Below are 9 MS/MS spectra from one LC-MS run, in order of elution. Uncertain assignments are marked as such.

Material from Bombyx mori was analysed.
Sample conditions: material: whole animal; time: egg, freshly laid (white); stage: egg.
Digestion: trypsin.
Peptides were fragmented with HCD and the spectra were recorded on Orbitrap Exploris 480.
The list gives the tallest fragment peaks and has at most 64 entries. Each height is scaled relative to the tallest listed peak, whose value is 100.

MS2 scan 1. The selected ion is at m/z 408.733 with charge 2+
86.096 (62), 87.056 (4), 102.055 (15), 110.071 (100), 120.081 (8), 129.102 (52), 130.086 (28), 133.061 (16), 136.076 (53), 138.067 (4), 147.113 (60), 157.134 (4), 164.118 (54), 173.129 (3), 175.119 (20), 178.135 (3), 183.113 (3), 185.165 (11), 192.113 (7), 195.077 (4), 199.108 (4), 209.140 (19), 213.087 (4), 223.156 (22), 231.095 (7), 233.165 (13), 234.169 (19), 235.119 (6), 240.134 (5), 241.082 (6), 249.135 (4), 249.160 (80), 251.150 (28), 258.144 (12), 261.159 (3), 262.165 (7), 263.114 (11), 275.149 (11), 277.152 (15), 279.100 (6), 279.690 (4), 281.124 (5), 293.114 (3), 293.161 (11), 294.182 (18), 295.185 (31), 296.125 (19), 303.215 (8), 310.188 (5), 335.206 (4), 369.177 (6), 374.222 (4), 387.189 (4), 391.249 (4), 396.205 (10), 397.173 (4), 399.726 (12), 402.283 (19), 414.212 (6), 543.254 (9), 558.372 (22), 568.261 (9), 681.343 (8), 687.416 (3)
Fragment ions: {"y1": 175.119, "y2": 303.215, "y3": 402.283, "y5": 558.372, "y5^2": 279.690, "y6": 687.416, "y6-H2O^2": 335.206, "b2-H2O": 241.082, "b4-H2O": 397.173, "a1": 102.055, "a2": 231.095, "p-H2O^2": 399.726}
Candidate: EEGVVKR
Chance of being right: 80%
Lower-ranked matches: none found

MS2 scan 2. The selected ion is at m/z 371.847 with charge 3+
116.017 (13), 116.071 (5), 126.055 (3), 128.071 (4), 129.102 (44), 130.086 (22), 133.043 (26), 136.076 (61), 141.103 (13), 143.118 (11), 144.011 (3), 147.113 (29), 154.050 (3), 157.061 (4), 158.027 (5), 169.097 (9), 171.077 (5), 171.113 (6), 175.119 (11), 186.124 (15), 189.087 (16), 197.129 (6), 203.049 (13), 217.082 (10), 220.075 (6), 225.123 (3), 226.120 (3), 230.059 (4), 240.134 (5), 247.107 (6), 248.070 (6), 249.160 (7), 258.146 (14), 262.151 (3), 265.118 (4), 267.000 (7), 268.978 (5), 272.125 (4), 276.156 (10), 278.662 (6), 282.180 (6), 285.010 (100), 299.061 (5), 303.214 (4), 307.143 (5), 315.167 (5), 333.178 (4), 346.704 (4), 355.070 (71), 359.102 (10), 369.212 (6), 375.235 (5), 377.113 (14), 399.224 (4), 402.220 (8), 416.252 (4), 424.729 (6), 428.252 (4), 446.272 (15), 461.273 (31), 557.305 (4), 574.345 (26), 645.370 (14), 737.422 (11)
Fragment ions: {"y1": 147.113, "y2": 276.156, "y3": 461.273, "y5": 737.422, "y5^2": 369.212, "b2": 248.070, "b3": 377.113, "y1-H2O": 129.102, "y1-NH3": 130.086, "y2-H2O": 258.146, "y6-H2O^2": 424.729, "b2-H2O": 230.059, "b3-H2O": 359.102, "a1": 133.043, "a2": 220.075, "internal-LK[Carbamidomethyl]E": 428.252, "imm(Y)": 136.076}
Candidate: C[Carbamidomethyl]SEYLK[Carbamidomethyl]EK
Chance of being right: 75%
Lower-ranked matches: none found

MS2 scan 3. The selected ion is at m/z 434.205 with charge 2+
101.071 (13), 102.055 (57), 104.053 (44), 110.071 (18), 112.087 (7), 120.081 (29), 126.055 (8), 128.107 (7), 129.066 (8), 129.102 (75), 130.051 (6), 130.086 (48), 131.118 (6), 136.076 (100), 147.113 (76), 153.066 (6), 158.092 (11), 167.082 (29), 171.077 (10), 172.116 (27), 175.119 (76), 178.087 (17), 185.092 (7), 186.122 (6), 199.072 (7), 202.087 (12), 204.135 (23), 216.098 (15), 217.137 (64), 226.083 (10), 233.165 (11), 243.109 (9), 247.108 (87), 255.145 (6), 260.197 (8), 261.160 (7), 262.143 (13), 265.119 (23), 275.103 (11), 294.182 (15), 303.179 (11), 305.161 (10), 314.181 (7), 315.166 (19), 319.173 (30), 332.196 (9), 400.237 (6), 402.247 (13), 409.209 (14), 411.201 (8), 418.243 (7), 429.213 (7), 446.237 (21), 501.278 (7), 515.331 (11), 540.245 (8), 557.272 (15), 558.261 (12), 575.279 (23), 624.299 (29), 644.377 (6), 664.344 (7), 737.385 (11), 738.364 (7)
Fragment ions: {"y1": 147.113, "y2": 294.182, "y6": 738.364, "b2": 199.072, "y1-H2O": 129.102, "y1-NH3": 130.086, "a1": 102.055, "a2": 171.077, "imm(F)": 120.081}
Candidate: ES[Dehydrated]NNFFK
Chance of being right: 45%
Lower-ranked matches: E[Dehydrated]SNNFFK - 10%
The fragments leave the site open.

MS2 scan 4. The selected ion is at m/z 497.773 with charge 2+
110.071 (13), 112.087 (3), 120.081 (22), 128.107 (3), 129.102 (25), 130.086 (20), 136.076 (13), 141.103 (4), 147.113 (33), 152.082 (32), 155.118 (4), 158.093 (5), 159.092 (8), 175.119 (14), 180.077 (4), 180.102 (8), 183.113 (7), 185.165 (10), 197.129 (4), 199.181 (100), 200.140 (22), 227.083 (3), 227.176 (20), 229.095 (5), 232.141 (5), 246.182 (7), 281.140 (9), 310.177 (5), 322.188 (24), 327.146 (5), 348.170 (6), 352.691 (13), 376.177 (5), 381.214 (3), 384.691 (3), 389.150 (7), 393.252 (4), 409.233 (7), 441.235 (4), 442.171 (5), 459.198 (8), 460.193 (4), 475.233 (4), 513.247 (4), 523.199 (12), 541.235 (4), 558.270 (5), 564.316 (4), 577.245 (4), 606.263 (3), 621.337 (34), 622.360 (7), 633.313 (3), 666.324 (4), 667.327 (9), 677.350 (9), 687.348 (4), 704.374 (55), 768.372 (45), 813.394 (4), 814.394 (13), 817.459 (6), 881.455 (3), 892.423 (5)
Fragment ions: {"y1": 147.113, "y2": 246.182, "y3": 393.252, "y5": 564.316, "y6": 621.337, "y7": 768.372, "y7^2": 384.691, "y8": 881.455, "y8^2": 441.235, "b2": 227.176, "y1-H2O": 129.102, "y1-NH3": 130.086, "y7-CH4SO": 704.374, "y7-CH4SO^2": 352.691, "y7-NH3^2": 376.177, "y8-CH4SO": 817.459, "y8-CH4SO^2": 409.233, "a2": 199.181, "internal-GGN": 229.095, "imm(F)": 120.081}
Candidate: LIM[Oxidation]GGNFVK
Chance of being right: 75%
Lower-ranked matches: none found

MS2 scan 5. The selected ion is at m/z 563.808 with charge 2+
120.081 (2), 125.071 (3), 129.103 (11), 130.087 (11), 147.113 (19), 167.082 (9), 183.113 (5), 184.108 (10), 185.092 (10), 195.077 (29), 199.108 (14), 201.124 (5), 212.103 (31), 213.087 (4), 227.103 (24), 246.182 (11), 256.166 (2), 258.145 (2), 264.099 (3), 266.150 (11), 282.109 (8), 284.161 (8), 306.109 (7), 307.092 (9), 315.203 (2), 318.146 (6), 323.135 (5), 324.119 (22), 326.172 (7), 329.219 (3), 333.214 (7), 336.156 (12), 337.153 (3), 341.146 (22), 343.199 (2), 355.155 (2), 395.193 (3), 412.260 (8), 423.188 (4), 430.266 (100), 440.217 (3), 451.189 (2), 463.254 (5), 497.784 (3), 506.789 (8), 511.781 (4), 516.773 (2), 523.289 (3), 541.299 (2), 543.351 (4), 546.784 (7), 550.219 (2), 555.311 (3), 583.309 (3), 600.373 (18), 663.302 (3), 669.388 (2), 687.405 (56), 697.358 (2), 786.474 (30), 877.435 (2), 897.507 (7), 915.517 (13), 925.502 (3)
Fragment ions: {"y1": 147.113, "y2": 246.182, "y3": 333.214, "y4": 430.266, "y5": 543.351, "y6": 600.373, "y7": 687.405, "y8": 786.474, "y9": 915.517, "y10^2": 506.789, "b2": 212.103, "b3": 341.146, "b4": 440.217, "b7": 697.358, "y1-H2O": 129.103, "y1-NH3": 130.087, "y3-H2O": 315.203, "y4-H2O": 412.260, "y9-H2O": 897.507, "y10-H2O^2": 497.784, "b2-NH3": 195.077, "b3-H2O": 323.135, "b3-NH3": 324.119, "b4-NH3": 423.188, "a2": 184.108, "internal-PS-H2O": 167.082, "internal-PS": 185.092, "internal-PE-CO": 199.108, "internal-PE": 227.103, "internal-SGI": 258.145, "internal-PSV-H2O": 266.150, "internal-PSV": 284.161, "internal-PEV": 326.172, "internal-PEVSGI": 583.309}
Candidate: NPEVSGIPSVK
Chance of being right: 99%
Lower-ranked matches: none found
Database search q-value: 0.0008; Peptide ends: one end was not made by the enzyme; Order taken from the database: none

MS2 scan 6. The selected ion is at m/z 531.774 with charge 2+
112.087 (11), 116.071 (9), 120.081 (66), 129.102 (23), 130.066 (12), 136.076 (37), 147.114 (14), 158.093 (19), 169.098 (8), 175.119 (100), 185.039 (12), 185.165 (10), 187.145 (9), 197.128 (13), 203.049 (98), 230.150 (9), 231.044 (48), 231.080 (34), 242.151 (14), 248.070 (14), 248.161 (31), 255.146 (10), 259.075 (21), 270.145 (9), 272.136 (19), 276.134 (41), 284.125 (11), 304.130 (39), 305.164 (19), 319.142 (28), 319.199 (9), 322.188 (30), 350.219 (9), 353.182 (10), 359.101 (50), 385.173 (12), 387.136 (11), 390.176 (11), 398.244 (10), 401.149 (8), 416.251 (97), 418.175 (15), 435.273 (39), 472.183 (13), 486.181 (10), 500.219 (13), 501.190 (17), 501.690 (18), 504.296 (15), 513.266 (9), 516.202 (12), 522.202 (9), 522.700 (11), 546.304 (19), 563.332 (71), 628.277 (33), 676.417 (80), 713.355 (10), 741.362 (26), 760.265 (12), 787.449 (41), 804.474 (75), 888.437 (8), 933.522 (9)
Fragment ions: {"y1": 175.119, "y2": 322.188, "y3": 435.273, "y4": 563.332, "y5": 676.417, "y6": 804.474, "b2": 259.075, "b3": 387.136, "b4": 500.219, "b5": 628.277, "b6": 741.362, "b7": 888.437, "y1-NH3": 158.093, "y2-NH3": 305.164, "y4-NH3": 546.304, "y6-NH3": 787.449, "a2": 231.080, "internal-QL": 242.151, "internal-E[Dehydrated]QL": 353.182, "imm(R-NH3)": 112.087, "imm(F)": 120.081}
Candidate: M[Oxidation]E[Dehydrated]QLQLFR
Chance of being right: 90%
Lower-ranked matches: none found
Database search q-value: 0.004; Protein match: vesicle-fusing ATPase (ter94, Q2V0H5); Order taken from the database: M1-E2

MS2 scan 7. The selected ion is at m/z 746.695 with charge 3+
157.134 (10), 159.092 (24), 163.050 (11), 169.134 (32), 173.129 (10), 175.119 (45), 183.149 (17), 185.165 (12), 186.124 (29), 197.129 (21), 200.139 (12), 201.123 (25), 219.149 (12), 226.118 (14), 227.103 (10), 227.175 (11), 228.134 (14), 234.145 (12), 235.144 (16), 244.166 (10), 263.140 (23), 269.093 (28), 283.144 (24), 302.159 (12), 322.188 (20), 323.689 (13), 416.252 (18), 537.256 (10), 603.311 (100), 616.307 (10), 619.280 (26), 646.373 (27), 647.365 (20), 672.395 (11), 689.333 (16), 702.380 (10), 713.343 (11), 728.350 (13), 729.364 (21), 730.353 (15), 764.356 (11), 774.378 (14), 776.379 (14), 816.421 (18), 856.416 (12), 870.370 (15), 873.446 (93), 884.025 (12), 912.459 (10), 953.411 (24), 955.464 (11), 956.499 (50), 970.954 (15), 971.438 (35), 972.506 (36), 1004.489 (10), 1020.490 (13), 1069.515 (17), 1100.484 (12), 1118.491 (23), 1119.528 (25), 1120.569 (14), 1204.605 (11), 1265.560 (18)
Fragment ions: {"y1": 175.119, "y5": 603.311, "y5^2": 302.159, "y6": 702.380, "y7": 816.421, "y8": 873.446, "y9": 972.506, "b8": 870.370, "b10": 1118.491, "b11": 1265.560, "y8-NH3": 856.416, "b9-H2O": 953.411, "b10-H2O": 1100.484}
Candidate: GFHGDLNETFFVGNVPETTR selected as M+1
Chance of being right: 90%
Lower-ranked matches: none found
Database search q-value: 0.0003; Order taken from the database: G1-E8, T9-F10, P16-T19

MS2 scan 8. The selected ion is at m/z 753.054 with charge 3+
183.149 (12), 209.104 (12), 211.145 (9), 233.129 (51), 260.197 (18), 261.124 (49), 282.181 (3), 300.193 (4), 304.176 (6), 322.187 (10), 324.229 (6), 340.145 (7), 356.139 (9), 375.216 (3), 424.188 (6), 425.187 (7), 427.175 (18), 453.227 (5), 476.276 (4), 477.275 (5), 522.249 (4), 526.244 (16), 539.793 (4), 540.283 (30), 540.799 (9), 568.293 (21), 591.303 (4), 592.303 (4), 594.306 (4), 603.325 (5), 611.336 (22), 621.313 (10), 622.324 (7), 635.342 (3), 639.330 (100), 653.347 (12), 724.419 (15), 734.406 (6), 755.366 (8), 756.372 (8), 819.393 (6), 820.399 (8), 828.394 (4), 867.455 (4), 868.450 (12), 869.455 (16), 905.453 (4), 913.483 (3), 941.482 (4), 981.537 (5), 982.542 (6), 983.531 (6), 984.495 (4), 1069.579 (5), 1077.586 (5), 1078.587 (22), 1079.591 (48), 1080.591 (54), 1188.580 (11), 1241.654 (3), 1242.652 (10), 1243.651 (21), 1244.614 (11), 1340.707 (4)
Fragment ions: none made
Candidate: unknown

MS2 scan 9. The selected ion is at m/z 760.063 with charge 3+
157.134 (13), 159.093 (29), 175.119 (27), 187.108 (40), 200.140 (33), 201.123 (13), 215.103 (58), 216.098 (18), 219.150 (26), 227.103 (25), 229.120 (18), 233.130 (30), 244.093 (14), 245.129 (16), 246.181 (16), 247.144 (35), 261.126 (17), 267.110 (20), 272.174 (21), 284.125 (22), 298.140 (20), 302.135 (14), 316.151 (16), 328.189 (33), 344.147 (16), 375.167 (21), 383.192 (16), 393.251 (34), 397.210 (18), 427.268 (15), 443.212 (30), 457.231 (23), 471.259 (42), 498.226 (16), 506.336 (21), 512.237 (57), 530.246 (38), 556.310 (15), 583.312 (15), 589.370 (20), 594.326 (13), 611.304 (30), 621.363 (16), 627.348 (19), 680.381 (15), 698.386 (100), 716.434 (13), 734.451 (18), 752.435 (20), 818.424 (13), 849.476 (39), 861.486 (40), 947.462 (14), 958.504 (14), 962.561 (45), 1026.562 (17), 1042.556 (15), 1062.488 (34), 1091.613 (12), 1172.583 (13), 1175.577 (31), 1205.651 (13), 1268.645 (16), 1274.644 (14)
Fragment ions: {"y2": 246.181, "y3": 393.251, "y4": 506.336, "y5": 621.363, "y6": 734.451, "y7": 849.476, "y8": 962.561, "y9": 1091.613, "y10": 1205.651, "b4": 427.268, "b5": 556.310, "b6": 627.348, "b7": 698.386, "b9": 958.504, "y6-H2O": 716.434, "y10-H2O^2": 594.326, "b7-H2O": 680.381, "a2": 200.140, "internal-DLD": 344.147, "internal-PYN": 375.167, "internal-LDLD": 457.231}
Candidate: NLKAEAAPYNNELDLDIFVK selected as M+1
Chance of being right: 95%
Lower-ranked matches: none found
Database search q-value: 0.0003; Order taken from the database: N1-A4, P8-Y9, V19-K20